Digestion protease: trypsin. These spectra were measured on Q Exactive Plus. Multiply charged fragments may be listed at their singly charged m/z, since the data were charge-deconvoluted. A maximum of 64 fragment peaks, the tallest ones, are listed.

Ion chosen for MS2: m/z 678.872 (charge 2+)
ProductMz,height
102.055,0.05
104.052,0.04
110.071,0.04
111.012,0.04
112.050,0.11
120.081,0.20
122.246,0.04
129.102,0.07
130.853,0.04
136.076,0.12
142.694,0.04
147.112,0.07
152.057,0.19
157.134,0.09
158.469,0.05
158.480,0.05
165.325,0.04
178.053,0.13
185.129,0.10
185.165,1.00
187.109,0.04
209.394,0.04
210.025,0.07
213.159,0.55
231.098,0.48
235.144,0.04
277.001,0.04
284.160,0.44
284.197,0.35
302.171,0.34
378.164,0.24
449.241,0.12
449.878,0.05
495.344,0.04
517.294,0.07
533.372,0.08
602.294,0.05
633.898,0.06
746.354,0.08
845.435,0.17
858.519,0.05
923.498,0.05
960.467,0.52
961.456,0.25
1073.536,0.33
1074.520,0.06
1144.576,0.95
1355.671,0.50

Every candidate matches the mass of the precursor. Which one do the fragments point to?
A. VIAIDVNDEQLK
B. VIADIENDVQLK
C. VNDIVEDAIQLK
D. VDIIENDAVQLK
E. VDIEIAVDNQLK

Result: A, VIAIDVNDEQLK. b and y ions matched to peaks: 9 for A, 6 for B, 1 for C, 1 for D and 1 for E.

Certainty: 99%
Fragment assignments: 147.112 y(1), 517.294 y(4), 746.354 y(6), 845.435 y(7), 960.467 y(8), 1073.536 y(9), 1144.576 y(10), 213.159 b(2), 284.197 b(3), 129.102 y(1)-H2O, 185.165 a(2), 157.134 IA-CO internal, 185.129 IA internal, 102.055 imm. E